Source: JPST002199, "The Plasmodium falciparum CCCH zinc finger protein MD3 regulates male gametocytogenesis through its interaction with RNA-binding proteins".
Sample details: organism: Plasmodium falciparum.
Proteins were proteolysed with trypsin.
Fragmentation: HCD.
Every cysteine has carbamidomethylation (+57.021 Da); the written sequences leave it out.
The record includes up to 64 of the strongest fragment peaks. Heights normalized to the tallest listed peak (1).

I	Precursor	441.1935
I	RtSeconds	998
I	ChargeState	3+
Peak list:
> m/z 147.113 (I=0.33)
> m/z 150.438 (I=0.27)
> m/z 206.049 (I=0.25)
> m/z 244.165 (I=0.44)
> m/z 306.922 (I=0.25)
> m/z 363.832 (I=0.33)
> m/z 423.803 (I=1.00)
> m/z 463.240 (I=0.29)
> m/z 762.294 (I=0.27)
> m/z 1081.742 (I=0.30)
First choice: AHCTEYMNAPK (90%)
Formula: C55H84N16O18S2; Calculated monoisotopic mass: 1320.5591 Da; Mass error: -0.3 ppm; Explained intensity: 28%; Bonds covered: 3 of 10; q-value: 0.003; Measured neutral mass: 1320.559 Da
What each peak is:
ion	m/z
y1	147.11
y2	244.17
b6	762.29